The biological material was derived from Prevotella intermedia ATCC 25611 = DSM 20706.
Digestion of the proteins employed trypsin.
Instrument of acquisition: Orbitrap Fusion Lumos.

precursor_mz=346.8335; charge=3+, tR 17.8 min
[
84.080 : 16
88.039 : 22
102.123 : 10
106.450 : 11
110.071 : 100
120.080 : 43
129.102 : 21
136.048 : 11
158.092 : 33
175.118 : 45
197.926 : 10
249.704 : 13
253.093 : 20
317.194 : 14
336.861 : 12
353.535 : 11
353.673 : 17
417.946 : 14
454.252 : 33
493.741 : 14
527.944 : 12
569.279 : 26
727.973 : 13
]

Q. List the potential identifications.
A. NAFHDHAAR
How sure: secure, 99%

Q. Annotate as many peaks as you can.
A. 88.039 imm D | 110.071 imm H | 120.080 imm F | 158.092 a2 | 175.118 y1 | 253.093 int(HD) | 317.194 y3 | 353.673 y6²⁺ | 454.252 y4 | 569.279 y5